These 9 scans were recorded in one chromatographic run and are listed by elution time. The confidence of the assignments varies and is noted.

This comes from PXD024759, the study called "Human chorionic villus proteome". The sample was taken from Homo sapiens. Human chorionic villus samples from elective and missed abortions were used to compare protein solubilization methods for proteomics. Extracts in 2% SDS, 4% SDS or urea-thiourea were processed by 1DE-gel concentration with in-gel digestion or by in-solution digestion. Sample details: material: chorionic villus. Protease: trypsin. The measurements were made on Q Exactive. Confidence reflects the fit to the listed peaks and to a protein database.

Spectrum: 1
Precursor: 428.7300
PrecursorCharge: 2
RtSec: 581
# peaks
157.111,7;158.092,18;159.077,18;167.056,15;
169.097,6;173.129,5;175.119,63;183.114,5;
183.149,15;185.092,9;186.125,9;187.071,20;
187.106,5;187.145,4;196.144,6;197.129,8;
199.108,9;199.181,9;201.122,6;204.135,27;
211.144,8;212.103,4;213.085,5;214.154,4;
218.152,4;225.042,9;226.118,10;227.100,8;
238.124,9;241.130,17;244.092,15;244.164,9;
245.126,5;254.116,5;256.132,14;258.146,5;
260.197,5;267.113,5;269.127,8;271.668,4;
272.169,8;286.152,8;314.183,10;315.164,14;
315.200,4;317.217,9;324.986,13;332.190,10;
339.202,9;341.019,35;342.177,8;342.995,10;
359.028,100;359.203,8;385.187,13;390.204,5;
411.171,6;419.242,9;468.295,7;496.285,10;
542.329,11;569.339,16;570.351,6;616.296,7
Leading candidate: GEGAPIQGK
Estimated confidence: firm
Labelled peaks: a2 at 159.077, y2-18 at 186.125, b2 at 187.071, y2-17 at 187.106, y2 at 204.135, b3 at 244.092, y5^2 at 271.668, y3-18 at 314.183, y3-17 at 315.164, y3 at 332.190, y5 at 542.329

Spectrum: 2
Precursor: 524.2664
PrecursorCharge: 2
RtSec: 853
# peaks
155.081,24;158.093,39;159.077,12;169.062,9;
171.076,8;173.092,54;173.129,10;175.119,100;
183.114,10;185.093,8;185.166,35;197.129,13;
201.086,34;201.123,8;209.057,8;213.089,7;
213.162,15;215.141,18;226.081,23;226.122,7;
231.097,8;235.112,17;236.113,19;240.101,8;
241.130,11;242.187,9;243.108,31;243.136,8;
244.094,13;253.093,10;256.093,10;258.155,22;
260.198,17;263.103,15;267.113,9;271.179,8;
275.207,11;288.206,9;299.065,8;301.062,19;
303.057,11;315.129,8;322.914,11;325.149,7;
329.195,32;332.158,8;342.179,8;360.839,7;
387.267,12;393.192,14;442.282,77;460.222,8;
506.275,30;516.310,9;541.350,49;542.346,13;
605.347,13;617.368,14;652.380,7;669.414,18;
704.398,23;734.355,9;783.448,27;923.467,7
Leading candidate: AENQVLAM(ox)R
Estimated confidence: firm
Labelled peaks: y1-17 at 158.093, a2 at 173.092, y1 at 175.119, b2 at 201.086, y2-64 at 258.155, b3 at 315.129, y3-64 at 329.195, int NQV at 342.179, y3 at 393.192, y4 at 506.275, y5 at 605.347, y7-64 at 783.448

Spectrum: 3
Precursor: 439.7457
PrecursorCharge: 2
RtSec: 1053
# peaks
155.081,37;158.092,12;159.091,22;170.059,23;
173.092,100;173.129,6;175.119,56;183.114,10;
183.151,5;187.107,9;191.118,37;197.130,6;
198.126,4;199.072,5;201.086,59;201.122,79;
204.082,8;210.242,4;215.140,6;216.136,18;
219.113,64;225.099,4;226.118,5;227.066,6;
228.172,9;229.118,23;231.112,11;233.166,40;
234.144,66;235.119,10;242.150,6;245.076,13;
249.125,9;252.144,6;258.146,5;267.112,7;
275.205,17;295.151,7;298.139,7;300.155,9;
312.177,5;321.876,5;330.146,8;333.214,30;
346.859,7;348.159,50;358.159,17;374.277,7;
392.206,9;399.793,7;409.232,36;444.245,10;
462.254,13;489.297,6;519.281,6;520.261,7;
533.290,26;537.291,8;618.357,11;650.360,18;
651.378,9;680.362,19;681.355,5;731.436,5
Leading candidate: DLLQPHR
Estimated confidence: firm
Labelled peaks: y1-17 at 158.092, y1 at 175.119, a2 at 201.122, b2 at 229.118, y2-17 at 295.151, y2 at 312.177, y3-17 at 392.206, y3 at 409.232, y4-18 at 519.281, y4-17 at 520.261, y4 at 537.291, y5 at 650.360

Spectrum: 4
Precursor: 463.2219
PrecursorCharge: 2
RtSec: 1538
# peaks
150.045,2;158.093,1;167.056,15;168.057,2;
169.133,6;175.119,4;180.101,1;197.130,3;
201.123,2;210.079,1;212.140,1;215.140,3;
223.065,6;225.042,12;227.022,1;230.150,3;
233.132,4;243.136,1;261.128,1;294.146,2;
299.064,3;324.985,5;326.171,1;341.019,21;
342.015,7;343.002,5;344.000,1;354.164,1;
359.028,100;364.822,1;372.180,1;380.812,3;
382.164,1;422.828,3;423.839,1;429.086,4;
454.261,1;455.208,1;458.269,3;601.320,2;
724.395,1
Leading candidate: M(ox)LEEIM(ox)K
Estimated confidence: good
Labelled peaks: b2-64 at 197.130, y2-64 at 230.150, a2 at 233.132, b2 at 261.128, y2 at 294.146, b3-64 at 326.171, y5-64 at 601.320

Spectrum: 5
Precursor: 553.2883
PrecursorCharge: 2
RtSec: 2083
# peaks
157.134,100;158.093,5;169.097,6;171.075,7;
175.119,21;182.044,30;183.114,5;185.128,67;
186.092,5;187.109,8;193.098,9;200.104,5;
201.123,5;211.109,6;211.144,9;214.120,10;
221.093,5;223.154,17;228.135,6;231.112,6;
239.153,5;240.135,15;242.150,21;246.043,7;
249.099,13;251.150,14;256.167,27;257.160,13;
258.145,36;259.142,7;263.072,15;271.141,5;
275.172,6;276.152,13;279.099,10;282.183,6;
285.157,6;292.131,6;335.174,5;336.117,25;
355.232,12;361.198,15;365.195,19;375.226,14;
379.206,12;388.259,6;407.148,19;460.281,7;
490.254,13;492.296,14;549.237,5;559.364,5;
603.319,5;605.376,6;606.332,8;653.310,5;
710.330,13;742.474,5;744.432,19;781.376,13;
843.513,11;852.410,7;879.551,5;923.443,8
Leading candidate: DM(ox)VGQVAITR
Estimated confidence: good
Labelled peaks: y1-17 at 158.093, y1 at 175.119, y2-17 at 259.142, b2 at 263.072, y4 at 460.281, y5 at 559.364, y7 at 744.432, y8 at 843.513
Probably mixed in: ALAAAGYDVEK/2 at m/z 554.29, with b2 at 185.128, b3 at 256.167, y3 at 375.226, y4 at 490.254, y7 at 781.376, y8 at 852.410

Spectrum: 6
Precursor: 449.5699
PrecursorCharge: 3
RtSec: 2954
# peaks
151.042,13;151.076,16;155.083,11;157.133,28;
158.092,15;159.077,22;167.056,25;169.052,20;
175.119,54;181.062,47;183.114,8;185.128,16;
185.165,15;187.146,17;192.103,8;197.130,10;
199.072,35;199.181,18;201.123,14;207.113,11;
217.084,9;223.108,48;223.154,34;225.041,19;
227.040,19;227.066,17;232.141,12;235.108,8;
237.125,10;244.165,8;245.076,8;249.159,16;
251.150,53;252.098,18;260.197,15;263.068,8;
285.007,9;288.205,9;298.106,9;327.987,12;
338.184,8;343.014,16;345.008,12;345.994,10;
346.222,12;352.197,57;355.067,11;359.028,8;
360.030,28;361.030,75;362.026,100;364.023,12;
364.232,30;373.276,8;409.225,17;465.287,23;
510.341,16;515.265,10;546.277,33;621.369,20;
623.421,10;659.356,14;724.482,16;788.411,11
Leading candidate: EDAGSYTLHIIK
Estimated confidence: good
Labelled peaks: y3^2 at 187.146, a2 at 217.084, b2-18 at 227.066, b2 at 245.076, y2 at 260.197, b3-18 at 298.106, y3 at 373.276, y4 at 510.341, y5 at 623.421, y6 at 724.482

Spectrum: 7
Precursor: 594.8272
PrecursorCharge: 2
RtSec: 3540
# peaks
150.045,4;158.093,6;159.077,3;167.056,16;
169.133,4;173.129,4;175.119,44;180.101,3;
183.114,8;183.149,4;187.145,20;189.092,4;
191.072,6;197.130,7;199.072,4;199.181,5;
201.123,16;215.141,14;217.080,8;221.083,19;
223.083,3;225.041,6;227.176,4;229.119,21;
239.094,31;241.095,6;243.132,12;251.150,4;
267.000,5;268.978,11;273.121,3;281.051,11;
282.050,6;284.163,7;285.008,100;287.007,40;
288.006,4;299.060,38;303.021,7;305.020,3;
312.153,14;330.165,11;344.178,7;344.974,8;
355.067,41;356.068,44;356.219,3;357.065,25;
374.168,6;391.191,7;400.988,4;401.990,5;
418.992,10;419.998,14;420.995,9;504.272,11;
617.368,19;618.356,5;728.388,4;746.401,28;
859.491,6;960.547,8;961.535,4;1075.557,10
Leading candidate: IDTIEIITDR
Estimated confidence: firm
Labelled peaks: y1-17 at 158.093, y1 at 175.119, a2 at 201.123, b2 at 229.119, y2-17 at 273.121, b3-18 at 312.153, b3 at 330.165, int IEI at 356.219, y3-17 at 374.168, y3 at 391.191, y4 at 504.272, y5 at 617.368, y6-18 at 728.388, y6 at 746.401, y7 at 859.491, y8 at 960.547, y9 at 1075.557

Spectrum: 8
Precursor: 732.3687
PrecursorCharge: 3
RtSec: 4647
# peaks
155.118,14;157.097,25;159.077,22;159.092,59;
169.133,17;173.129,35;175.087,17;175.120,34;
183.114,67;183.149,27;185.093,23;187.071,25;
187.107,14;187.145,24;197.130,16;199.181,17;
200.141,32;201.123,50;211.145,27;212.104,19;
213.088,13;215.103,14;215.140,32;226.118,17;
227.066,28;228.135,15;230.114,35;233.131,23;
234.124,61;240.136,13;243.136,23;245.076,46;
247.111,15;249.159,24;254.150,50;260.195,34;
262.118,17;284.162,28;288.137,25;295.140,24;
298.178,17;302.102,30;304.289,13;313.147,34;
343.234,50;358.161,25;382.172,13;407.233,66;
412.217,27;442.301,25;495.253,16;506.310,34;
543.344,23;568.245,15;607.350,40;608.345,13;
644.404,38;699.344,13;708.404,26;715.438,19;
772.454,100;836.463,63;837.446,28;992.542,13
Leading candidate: LSAASTWLEDEGVGATTVM(ox)LK
Estimated confidence: good
Labelled peaks: imm W at 159.092, a2 at 173.129, b2-18 at 183.114, b2 at 201.123, int SAA-18 at 212.104, int VGA at 228.135, int SAA at 230.114, b3-18 at 254.150, y2 at 260.195, y3-64 at 343.234, int LED at 358.161, y3 at 407.233, b5-18 at 412.217, y4-64 at 442.301, y4 at 506.310, y5 at 607.350, b7-18 at 699.344, y6 at 708.404, y7-64 at 715.438, y8-64 at 772.454, y8 at 836.463, y10 at 992.542

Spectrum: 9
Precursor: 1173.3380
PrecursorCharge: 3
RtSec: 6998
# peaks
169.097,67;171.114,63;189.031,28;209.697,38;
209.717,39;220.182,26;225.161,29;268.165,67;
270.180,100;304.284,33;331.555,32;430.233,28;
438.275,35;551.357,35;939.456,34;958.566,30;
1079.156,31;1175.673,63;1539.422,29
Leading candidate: GLVLPAVLGITFGAFLIGALLTAALWYIYSHTR
Estimated confidence: tentative
Labelled peaks: b2 at 171.114, int PAV at 268.165, b3 at 270.180, b6 at 551.357, y7 at 939.456